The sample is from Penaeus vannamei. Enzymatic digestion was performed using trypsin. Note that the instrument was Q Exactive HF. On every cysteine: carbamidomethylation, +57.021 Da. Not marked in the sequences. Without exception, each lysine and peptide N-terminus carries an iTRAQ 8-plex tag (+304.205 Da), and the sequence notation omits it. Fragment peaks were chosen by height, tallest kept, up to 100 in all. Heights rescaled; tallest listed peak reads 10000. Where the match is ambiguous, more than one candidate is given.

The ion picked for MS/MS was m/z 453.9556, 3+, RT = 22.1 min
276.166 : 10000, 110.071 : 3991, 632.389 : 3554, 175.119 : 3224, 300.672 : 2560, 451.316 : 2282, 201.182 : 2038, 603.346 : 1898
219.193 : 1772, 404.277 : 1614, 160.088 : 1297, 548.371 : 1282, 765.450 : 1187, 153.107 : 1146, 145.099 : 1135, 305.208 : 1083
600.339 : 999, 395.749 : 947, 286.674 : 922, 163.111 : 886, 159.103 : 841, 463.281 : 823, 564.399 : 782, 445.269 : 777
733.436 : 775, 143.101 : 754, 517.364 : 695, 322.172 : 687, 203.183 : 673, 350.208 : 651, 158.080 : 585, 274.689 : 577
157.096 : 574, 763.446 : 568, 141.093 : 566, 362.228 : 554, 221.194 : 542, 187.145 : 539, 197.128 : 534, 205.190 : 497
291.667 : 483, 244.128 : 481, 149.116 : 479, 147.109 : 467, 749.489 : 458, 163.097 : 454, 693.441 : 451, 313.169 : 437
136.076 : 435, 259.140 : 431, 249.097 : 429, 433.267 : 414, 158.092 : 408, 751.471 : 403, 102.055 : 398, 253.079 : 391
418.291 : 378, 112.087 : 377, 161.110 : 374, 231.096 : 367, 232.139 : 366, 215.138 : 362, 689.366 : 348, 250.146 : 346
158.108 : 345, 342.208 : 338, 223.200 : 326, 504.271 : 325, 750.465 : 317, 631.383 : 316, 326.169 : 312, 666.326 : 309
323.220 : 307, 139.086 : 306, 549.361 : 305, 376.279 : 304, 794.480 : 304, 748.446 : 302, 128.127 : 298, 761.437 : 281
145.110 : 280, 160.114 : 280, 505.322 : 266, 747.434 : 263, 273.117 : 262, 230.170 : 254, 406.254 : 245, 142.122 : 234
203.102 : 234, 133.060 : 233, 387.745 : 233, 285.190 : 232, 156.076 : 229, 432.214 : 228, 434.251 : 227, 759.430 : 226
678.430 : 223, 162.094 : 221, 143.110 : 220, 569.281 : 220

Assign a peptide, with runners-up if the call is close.
  GTHVLPK 95%

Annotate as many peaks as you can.
| m/z | ion |
|---|---|
| 451.32 | y1 |
| 548.37 | y2 |
| 274.69 | y2++ |
| 463.28 | b2 |
| 600.34 | b3 |
| 300.67 | b3++ |
| 350.21 | b4++ |
| 445.27 | b2-H2O |
| 291.67 | b3-H2O++ |
| 794.48 | b5-H2O |
| 110.07 | imm H |

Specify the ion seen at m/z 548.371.
Peak m/z 548.371 -> y2: the last 2 residues (PK), charge 1+.